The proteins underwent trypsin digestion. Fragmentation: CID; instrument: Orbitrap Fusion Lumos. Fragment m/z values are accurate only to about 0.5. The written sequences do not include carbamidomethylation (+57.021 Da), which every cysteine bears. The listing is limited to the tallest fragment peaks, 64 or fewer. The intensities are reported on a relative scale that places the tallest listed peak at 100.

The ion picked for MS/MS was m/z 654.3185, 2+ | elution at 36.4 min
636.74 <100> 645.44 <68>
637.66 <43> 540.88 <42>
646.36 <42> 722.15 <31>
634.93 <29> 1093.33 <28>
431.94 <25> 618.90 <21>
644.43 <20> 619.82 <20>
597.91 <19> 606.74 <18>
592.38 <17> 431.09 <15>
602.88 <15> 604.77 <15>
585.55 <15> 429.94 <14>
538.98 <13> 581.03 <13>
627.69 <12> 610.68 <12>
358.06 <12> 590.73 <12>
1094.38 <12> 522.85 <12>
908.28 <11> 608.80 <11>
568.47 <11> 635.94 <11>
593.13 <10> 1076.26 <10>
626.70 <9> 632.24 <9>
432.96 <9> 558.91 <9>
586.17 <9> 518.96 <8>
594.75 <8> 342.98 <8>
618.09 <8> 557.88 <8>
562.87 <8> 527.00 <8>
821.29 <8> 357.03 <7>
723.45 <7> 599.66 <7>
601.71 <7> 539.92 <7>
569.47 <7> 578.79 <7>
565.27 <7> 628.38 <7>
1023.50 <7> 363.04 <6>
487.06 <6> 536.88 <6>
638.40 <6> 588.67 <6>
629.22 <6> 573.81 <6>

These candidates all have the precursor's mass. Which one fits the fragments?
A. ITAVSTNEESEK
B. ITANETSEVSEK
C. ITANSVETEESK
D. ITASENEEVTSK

Answer: C
How many b and y ions match? 4 for A, 4 for B, 9 for C and 3 for D.

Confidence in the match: very high, 99%
Annotated peaks: 363.04: y3+, 722.15: y6+, 821.29: y7+, 908.28: y8+, 1093.33: y10+, 597.91: y11++, 487.06: b5+, 586.17: b6+, 645.44: precursor-H2O++, 1094.38: y10+ 13C